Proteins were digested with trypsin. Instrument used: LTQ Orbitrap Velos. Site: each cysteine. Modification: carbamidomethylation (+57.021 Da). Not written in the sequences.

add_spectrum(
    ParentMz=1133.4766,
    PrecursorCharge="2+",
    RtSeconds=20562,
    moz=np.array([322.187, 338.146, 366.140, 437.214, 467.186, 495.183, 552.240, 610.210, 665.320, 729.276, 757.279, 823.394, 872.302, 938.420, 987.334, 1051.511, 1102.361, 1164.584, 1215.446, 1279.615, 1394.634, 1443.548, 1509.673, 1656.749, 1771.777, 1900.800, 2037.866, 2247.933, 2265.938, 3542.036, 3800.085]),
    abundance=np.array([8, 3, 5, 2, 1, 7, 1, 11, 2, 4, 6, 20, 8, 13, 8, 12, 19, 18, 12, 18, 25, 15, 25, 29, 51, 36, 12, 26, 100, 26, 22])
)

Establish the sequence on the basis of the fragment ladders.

A precursor at m/z 1133.4766 with charge 2+ means a neutral mass of 2264.939 Da.

y series, C-terminal residue first, counted from water plus a proton (19.018):
y2 322.187: +303.169 = a gap that may be F + R (this step gives no order)
y3 437.214: +115.027 = D
y4 552.240: +115.026 = D
y5 665.320: +113.080 = L/I
y7 823.394: +158.074 = a gap that may be A + S, or G + T (this step gives no order)
y8 938.420: +115.026 = D
y9 1051.511: +113.091 = L/I
y10 1164.584: +113.073 = L/I
y11 1279.615: +115.031 = D
y12 1394.634: +115.019 = D
y13 1509.673: +115.039 = D
y14 1656.749: +147.076 = F
y15 1771.777: +115.028 = D
y16 1900.800: +129.023 = E
y17 2037.866: +137.066 = H
The whole peptide (MH+) lies 228.08 above the last y ion, matching a gap that may be M + P, or N + N (this step gives no order)

b series (read from the N-terminus; start 1.007, a proton):
b 366.140: +365.133 = a gap that this step does not resolve
b 495.183: +129.043 = E
b 610.210: +115.027 = D
b 757.279: +147.069 = F
b 872.302: +115.023 = D
b 987.334: +115.032 = D
b 1102.361: +115.027 = D
b 1215.446: +113.085 = L/I
b 1443.548: +228.102 = a gap that may be D + L/I, or E + V, or M + P, or N + N (this step gives no order)

Putting the steps together: <228.08>HEDFDDDLLD<158.074>LDD<303.169>. This is not a full sequence. I and L are not distinguished.

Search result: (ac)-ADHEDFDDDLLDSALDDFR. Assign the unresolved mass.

228.08 = (ac)-AD (calculated 228.075)
158.074 = SA (calculated 158.069)
303.169 = FR (calculated 303.170)
Peptide mass: 2264.935 Da (calculated).

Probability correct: 99%
Identified fragments: 322.187 = y2 +FR, 437.214 = y3 +D, 552.240 = y4 +D, 665.320 = y5 +L, 823.394 = y7 +SA, 938.420 = y8 +D, 1051.511 = y9 +L, 1164.584 = y10 +L, 1279.615 = y11 +D, 1394.634 = y12 +D, 1509.673 = y13 +D, 1656.749 = y14 +F, 1771.777 = y15 +D, 1900.800 = y16 +E, 2037.866 = y17 +H, 366.140 = b3 +(ac)-ADH, 495.183 = b4 +E, 610.210 = b5 +D, 757.279 = b6 +F, 872.302 = b7 +D, 987.334 = b8 +D, 1102.361 = b9 +D, 1215.446 = b10 +L, 1443.548 = b12 +LD, 338.146 = a3, 467.186 = a4, 2265.938 = precursor